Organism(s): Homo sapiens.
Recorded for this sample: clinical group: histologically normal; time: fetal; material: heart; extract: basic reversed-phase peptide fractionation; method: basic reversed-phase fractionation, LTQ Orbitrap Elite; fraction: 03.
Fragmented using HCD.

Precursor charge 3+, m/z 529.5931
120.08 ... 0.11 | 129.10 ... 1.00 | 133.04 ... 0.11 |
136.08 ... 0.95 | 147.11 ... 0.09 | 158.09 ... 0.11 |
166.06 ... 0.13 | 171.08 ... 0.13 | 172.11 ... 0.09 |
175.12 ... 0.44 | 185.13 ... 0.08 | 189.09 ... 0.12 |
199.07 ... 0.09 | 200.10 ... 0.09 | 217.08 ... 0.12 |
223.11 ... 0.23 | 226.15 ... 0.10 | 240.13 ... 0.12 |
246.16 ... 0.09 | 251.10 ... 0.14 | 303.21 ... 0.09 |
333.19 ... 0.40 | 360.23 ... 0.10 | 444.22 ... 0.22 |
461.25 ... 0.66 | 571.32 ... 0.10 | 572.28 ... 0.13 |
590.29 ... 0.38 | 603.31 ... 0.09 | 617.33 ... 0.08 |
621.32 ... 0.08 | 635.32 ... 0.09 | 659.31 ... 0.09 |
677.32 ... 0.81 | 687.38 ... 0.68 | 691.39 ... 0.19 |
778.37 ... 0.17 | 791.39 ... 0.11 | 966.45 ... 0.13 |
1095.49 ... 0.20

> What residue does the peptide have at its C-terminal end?
Arginine (R)

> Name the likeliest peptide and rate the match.
YSLKESTTSEQSAR
Assignment confidence: 0.99
Alternatives: none found

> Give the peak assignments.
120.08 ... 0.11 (?) | 129.10 ... 1.00 (?) | 133.04 ... 0.11 (?) |
136.08 ... 0.95 (imm(Y)) | 147.11 ... 0.09 (?) | 158.09 ... 0.11 (y1-NH3) |
166.06 ... 0.13 (?) | 171.08 ... 0.13 (int. ST-H2O) | 172.11 ... 0.09 (?) |
175.12 ... 0.44 (y1) | 185.13 ... 0.08 (?) | 189.09 ... 0.12 (int. ST) |
199.07 ... 0.09 (int. ES-H2O) | 200.10 ... 0.09 (?) | 217.08 ... 0.12 (int. ES) |
223.11 ... 0.23 (a2) | 226.15 ... 0.10 (?) | 240.13 ... 0.12 (?) |
246.16 ... 0.09 (y2) | 251.10 ... 0.14 (b2) | 303.21 ... 0.09 (?) |
333.19 ... 0.40 (y3) | 360.23 ... 0.10 (?) | 444.22 ... 0.22 (y4-NH3) |
461.25 ... 0.66 (y4) | 571.32 ... 0.10 (?) | 572.28 ... 0.13 (y5-H2O) |
590.29 ... 0.38 (y5) | 603.31 ... 0.09 (b5-H2O) | 617.33 ... 0.08 (?) |
621.32 ... 0.08 (b5) | 635.32 ... 0.09 (?) | 659.31 ... 0.09 (y6-H2O) |
677.32 ... 0.81 (y6) | 687.38 ... 0.68 (?) | 691.39 ... 0.19 (?) |
778.37 ... 0.17 (y7) | 791.39 ... 0.11 (b7-H2O) | 966.45 ... 0.13 (y9) |
1095.49 ... 0.20 (y10)

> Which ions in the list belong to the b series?
b2 and b5.

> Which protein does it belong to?
ATP synthase F(1) complex subunit gamma, mitochondrial (ATP5F1C, P36542), residues 240 to 253.

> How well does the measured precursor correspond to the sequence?
Since the calculated m/z is 529.5934, the error works out to -0.6 ppm.